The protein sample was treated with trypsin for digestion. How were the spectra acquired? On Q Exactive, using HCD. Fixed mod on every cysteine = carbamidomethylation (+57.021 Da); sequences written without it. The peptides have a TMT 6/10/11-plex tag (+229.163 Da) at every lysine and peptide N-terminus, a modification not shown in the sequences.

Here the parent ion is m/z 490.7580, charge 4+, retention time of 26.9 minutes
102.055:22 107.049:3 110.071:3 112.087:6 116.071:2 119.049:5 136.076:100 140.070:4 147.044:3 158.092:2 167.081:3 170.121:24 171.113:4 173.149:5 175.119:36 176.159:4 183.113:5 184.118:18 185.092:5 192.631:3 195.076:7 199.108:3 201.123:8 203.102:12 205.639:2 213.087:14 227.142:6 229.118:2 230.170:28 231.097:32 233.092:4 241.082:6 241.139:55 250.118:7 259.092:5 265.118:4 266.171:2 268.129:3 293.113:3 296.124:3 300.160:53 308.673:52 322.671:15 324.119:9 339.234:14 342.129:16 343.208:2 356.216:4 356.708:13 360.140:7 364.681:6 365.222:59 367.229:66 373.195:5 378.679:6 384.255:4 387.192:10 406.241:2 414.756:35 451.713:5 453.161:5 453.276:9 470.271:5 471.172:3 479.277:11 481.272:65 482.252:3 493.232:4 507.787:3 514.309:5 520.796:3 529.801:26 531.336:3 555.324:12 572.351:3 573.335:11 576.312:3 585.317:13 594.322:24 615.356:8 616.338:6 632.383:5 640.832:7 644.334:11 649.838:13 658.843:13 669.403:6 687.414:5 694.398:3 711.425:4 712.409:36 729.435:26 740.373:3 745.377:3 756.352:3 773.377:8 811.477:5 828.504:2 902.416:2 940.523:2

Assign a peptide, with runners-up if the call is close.
HNYEETEVPTSLRR
Match confidence: 99%
Competing matches: -

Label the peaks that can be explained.
102.06 immonium E
110.07 immonium H
112.09 immonium R-17
136.08 immonium Y
158.09 y1-17
171.11 internal PT-28
175.12 y1
183.11 internal SL-18
184.12 b1(2+)
199.11 internal PT
201.12 internal SL
203.10 internal ET-28
213.09 internal ET-18
229.12 internal EV
230.17 intact tag
231.10 internal ET
241.08 internal EE-18
241.14 b2(2+)
259.09 internal EE
265.12 internal YE-28
266.17 y4(2+)
293.11 internal YE
322.67 b3(2+)
339.23 a1
342.13 internal EET-18
356.22 y6-18(2+)
356.71 y6-17(2+)
360.14 internal EET
365.22 y6(2+)
367.23 b1
378.68 b4-17(2+)
387.19 b4(2+)
406.24 y7-17(2+)
414.76 y7(2+)
451.71 b5(2+)
453.28 a2
470.27 y8-18(2+)
479.28 y8(2+)
481.27 b2
493.23 b6-18(2+)
514.31 y4-17
520.80 y9-18(2+)
529.80 y9(2+)
531.34 y4
555.32 internal PTSLR
585.32 y10-18(2+)
594.32 y10(2+)
615.36 y5-17
616.34 a3
632.38 y5
644.33 b3
649.84 y11-18(2+)
658.84 y11(2+)
711.43 y6-18
712.41 y6-17
729.44 y6
740.37 y12(2+)
745.38 a4
756.35 b4-17
773.38 b4
811.48 y7-17
828.50 y7
902.42 b5
940.52 y8-17

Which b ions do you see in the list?
b1, b2, b3, b4 and b5.

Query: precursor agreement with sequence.
Error in ppm: +0.8 (calculated m/z 490.7576).

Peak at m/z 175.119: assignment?
Peak m/z 175.119 -> y1: the last residue (R), charge 1+.

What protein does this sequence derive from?
MHC class II antigen B beta chain (RT1.Bbeta, Q9TPL8), residues 74 to 87 (not unique: other genes encoding it, 1).